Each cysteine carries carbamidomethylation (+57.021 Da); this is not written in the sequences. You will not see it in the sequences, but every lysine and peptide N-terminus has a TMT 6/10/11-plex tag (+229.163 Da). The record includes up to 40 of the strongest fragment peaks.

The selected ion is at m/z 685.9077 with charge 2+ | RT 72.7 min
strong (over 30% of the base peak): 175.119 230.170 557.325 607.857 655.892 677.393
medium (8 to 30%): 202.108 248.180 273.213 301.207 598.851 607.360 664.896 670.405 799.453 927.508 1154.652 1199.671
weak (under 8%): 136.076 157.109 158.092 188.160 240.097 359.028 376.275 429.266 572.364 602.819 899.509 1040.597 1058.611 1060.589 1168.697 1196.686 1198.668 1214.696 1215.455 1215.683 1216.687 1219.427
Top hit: AQQLEQIRR [0.99]
Molecular formula: C55[13C]4H104N19[15N]O17
Error: +1.1 ppm
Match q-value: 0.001
Protein: Inositol-3-phosphate synthase 1 (ISYNA1, Q9NPH2)
Protein positions: 201-209
Species: Homo sapiens
Observed mass: 1369.801 Da
Stretches of unproven order: none
Labelled peaks: 175.119 is y1 +R, 572.364 is y4 +QIR, 301.207 is b1 +A, 429.266 is b2 +Q, 557.325 is b3 +Q, 670.405 is b4 +L, 799.453 is b5 +E, 927.508 is b6 +Q, 1040.597 is b7 +I, 1196.686 is b8 +R, 598.851 is b8++, 157.109 is y1-H2O, 158.092 is y1-NH3, 273.213 is a1, 899.509 is a6, 1168.697 is a8, 677.393 is prec-NH3++, 230.170 is intact tag

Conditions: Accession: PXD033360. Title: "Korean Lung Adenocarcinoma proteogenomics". Species sampled: Homo sapiens. Recorded for this sample: material: lung tissue; clinical group: never-smoker lung adenocarcinoma without EGFR or ALK alteration; extract: tryptic peptides, high-pH reversed-phase fraction, global proteome; fraction: 12. Digest: trypsin. Run on Q Exactive, fragmented with HCD.